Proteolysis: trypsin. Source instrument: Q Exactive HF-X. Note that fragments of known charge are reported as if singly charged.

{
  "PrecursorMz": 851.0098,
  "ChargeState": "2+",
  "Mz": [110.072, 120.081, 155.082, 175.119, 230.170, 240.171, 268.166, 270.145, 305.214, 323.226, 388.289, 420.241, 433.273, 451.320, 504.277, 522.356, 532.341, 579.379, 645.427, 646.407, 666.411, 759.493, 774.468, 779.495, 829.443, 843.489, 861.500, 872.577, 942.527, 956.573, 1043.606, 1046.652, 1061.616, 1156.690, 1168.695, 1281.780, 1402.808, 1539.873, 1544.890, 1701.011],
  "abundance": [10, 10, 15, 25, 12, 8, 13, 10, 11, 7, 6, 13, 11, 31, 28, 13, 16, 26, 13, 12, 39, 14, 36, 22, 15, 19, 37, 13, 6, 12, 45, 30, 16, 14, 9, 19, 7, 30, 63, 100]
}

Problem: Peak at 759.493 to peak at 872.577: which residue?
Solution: A gap of 113.084 fits leucine or isoleucine (L/I), residue mass 113.084.

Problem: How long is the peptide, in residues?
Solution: Number of residues: 12.

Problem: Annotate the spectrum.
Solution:
| m/z | ion |
|---|---|
| 175.12 | y1 |
| 504.28 | y4 |
| 829.44 | y7 |
| 942.53 | y8 |
| 1168.70 | y10 |
| 1281.78 | y11 |
| 420.24 | b1 |
| 646.41 | b3 |
| 759.49 | b4 |
| 872.58 | b5 |
| 1701.01 | p |
| 305.21 | tag ion |

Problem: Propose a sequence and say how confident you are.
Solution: [TMTpro]-DILILPLDLTDR
Confidence in the match: 99%

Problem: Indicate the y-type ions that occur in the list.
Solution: y1, y4, y7, y8, y10 and y11.

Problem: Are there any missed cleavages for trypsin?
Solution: Zero missed sites.